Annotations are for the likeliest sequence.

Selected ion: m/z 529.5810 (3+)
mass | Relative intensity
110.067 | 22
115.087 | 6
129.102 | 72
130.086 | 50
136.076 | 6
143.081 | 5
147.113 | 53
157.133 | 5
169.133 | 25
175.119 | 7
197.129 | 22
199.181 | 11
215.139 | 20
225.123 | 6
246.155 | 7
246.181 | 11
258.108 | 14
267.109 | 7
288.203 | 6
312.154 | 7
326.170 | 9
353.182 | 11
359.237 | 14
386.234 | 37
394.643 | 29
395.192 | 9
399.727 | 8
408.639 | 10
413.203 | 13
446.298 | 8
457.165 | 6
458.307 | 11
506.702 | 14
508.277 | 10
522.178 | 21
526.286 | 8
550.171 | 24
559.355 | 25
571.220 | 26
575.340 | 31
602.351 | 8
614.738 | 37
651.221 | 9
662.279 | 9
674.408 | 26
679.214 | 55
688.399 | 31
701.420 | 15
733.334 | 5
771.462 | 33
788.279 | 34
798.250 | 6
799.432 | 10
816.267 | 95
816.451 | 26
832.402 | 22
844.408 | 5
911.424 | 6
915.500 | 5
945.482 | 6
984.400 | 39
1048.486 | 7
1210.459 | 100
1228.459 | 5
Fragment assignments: y1-H2O 129.102, y1-NH3 130.086, y1 147.113, internal PV-CO 169.133, internal PV 197.129, y4-NH3++ 215.139, y2 246.181, internal HE 267.109, internal PVE 326.170, y7++ 386.234, b7++ 408.639, internal PVES 413.203, y4 446.298, b8++ 457.165, b9++ 506.702, a5 522.178, internal PVESL 526.286, b5 550.171, b10++ 571.220, y5 575.340, b11++ 614.738, a6 651.221, b12-H2O++ 662.279, y6 674.408, b6 679.214, y7 771.462, a7 788.279, b7 816.267, b11-H2O 1210.459, b11 1228.459
Assignment: C[+39.9949]GPDHEHPVESLVK
Probability: 70%
Could also be: something unlisted (prob. 30%)

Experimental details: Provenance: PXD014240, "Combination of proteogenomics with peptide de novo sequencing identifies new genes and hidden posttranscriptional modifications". In terms of species, the sample is from Sordaria macrospora. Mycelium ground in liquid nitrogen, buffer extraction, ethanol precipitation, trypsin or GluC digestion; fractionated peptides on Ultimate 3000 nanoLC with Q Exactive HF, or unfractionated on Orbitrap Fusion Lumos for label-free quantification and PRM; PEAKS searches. Sample conditions: strain: R19027 (wild type); genotype: wild type; genome: PRJNA391581; material: mycelium; time: 7 days; medium: BMM liquid medium; method: trypsin digestion, pH 8. The proteins had been digested by trypsin.